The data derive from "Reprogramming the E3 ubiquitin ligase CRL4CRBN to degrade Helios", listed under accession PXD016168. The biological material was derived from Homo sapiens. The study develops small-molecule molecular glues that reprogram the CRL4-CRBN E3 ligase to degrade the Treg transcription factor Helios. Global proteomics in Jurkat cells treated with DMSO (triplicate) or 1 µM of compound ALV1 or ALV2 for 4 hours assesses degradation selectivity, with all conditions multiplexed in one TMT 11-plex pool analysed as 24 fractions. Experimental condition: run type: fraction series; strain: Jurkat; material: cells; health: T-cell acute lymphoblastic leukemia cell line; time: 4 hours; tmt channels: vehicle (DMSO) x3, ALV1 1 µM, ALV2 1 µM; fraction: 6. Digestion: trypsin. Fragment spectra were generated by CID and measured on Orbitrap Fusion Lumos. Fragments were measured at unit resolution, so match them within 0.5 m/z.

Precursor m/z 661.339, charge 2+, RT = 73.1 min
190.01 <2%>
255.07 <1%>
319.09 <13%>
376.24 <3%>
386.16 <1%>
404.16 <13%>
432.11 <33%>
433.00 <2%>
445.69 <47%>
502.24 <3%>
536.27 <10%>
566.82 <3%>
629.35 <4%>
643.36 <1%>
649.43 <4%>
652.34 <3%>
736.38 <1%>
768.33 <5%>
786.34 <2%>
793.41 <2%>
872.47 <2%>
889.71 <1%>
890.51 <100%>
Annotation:
376.24  y1+
536.27  y2+
649.43  y3+
890.51  y6+
445.69  y6++
502.24  y7++
566.82  y8++
190.01  b1+
319.09  b2+
432.11  b3+
786.34  b7+
872.47  y6-H2O+
768.33  b7-H2O+
404.16  a3+
652.34  parent-H2O++
433.00  b3+ 13C
Possible peptides: {"(+42.01)-M(+15.99)EIPGSLC(+57.02)K(+229.16)": 0.99}
PTMs: acetylation on the N-terminus, oxidation on M1, carbamidomethylation on C8 and a TMT 6/10/11-plex tag on K9
Calculated monoisotopic mass: 1320.6621 Da
Matched intensity: 95%
Bonds covered: 6 of 8
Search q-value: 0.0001
Source protein: Bifunctional 3'-phosphoadenosine 5'-phosphosulfate synthase 1 (PAPSS1, O43252)
Neutral mass: 1320.663 Da